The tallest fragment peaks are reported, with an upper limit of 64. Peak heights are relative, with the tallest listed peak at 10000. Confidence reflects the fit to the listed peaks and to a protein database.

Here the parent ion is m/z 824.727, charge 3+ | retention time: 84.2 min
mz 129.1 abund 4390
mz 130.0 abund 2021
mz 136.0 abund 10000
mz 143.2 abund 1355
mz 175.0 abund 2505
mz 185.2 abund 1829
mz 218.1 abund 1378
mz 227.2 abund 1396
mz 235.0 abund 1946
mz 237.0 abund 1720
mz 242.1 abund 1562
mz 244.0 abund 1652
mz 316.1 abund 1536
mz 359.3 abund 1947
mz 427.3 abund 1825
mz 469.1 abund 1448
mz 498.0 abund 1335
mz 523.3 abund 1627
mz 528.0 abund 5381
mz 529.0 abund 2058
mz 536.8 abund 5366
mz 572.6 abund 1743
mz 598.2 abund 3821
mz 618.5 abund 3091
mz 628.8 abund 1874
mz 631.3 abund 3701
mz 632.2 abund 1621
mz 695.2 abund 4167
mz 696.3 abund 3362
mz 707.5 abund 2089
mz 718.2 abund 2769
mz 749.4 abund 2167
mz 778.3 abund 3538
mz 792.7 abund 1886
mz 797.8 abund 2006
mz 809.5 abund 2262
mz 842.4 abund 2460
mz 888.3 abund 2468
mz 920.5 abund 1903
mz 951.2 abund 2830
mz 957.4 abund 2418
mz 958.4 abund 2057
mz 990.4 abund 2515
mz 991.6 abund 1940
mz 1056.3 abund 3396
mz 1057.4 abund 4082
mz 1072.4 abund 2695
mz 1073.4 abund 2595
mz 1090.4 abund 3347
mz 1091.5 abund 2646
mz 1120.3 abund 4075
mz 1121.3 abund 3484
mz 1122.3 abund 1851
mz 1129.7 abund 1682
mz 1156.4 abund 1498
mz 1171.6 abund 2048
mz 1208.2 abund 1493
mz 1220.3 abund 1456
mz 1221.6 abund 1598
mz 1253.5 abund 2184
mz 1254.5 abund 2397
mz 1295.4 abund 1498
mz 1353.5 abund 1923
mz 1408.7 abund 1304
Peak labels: {"175.0": "y(1)+", "469.1": "y(3)+", "235.0": "y(3)++", "598.2": "y(4)+", "695.2": "y(5)+", "842.4": "y(6)+", "957.4": "y(7)+", "1120.3": "y(8)+", "792.7": "y(12)++", "631.3": "b(5)+", "316.1": "b(5)++", "718.2": "b(6)+", "888.3": "b(8)+", "1090.4": "b(10)+", "1253.5": "b(11)+", "536.8": "b(10)-H2O++", "618.5": "b(11)-H2O++", "749.4": "b(13)-H2O++", "129.1": "a(1)+", "136.0": "imm. Y", "632.2": "b(5)+ 13C", "1091.5": "b(10)+ 13C", "1121.3": "y(8)+ 13C"}
Candidates:
1) RFQAQSLGTTYVYDFPEM[+15.9949]FR [high, 99%]
Modified residues: oxidation on M18
Molecular formula: C113H162N28O33S
Calculated mass: 2471.1580 Da
Cleavages seen: 12 of 19
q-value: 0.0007
From protein: acetyl-CoA carboxylase (LOC108715603, A0A1L8HZX3)
Residues: 1674-1693
Taxon: Xenopus laevis

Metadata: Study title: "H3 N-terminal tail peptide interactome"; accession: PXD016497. The sample analysed here came from Xenopus laevis. Proteolysis: trypsin. Acquired on Orbitrap Fusion with HCD. MS2 resolution: low (0.5 m/z tolerance).